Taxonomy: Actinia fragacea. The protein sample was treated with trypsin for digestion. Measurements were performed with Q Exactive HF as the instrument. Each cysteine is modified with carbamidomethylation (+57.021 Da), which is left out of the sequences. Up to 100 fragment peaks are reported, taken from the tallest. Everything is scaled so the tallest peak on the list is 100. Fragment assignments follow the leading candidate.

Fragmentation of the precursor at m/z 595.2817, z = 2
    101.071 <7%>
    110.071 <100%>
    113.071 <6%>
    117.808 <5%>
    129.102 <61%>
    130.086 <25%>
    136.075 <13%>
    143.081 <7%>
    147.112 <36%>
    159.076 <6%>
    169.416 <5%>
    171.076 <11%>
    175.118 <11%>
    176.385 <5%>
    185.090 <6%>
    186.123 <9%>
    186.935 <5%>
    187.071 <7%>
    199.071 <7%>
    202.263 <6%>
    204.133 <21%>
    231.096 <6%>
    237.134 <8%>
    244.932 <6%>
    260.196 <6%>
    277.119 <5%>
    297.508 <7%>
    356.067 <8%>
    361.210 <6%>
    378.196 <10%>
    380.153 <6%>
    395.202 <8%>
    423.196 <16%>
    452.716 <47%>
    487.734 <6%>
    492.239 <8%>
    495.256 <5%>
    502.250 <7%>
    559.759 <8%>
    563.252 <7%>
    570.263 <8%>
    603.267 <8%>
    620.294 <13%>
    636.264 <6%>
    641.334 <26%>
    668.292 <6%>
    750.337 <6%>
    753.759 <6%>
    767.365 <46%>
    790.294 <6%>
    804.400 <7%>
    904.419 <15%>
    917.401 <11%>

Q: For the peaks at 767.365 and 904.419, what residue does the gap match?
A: That is a gap of 137.054, so it matches histidine (H) (residue mass 137.059).

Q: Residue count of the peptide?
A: Number of residues: 11.

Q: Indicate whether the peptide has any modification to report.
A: No, nothing to report.

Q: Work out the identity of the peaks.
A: 147.112 (y1); 204.133 (y2); 378.196 (y4); 492.239 (y5); 620.294 (y6); 767.365 (y7); 904.419 (y8); 452.716 (y8^2); 502.250 (y9^2); 559.759 (y10^2); 187.071 (b2); 423.196 (b4); 570.263 (b5); 129.102 (y1-H2O); 130.086 (y1-NH3); 186.123 (y2-H2O); 603.267 (y6-NH3); 750.337 (y7-NH3); 159.076 (a2); 395.202 (a4); 237.134 (int VH); 101.071 (Imm-Q); 110.071 (Imm-H)

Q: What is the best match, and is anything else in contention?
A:
1. ADVHFQNSSGK (very high, 99%)